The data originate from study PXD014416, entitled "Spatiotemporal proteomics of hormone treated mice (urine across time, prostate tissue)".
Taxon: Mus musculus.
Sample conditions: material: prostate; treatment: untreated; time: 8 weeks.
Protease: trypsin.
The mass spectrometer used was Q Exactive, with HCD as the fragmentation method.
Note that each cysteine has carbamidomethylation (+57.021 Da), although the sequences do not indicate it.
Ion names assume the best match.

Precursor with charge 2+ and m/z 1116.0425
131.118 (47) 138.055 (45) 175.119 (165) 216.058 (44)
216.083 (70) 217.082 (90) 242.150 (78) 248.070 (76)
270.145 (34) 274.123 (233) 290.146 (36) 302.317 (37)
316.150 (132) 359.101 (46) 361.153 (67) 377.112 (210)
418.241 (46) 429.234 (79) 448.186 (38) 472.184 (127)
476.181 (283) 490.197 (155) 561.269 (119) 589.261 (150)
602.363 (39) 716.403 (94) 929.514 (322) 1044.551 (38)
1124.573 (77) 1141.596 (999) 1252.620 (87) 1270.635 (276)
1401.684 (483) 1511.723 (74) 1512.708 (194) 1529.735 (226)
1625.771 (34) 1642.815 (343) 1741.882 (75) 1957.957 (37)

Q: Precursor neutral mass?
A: 2230.070 Da, calculated as (m/z − 1.00728) × 2.

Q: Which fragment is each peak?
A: 175.119 y1, 217.082 internal-SE, 242.150 internal-LQ, 248.070 internal-CS, 274.123 b2, 290.146 y2, 316.150 internal-SEV, 359.101 internal-CSE-H2O, 361.153 b3, 377.112 internal-CSE, 418.241 y3, 429.234 internal-SEVL, 472.184 b4-H2O, 476.181 internal-CSEV, 490.197 b4, 561.269 a5, 589.261 b5, 602.363 y5, 716.403 y6, 929.514 y8, 1044.551 y9, 1124.573 y10-NH3, 1141.596 y10, 1252.620 y11-H2O, 1270.635 y11, 1401.684 y12, 1511.723 y13-H2O, 1512.708 y13-NH3, 1529.735 y13, 1625.771 y14-NH3, 1642.815 y14, 1741.882 y15, 1957.957 y17

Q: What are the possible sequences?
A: ICSEVLQMEPDNVNALKDR (prob. 0.99)

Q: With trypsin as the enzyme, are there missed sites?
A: Missed cleavage count: 1; located after K17.

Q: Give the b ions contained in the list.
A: b2, b3, b4 and b5.

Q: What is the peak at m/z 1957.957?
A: m/z 1957.957 represents y17, namely the last 17 residues (SEVLQMEPDNVNALKDR), charge 1+.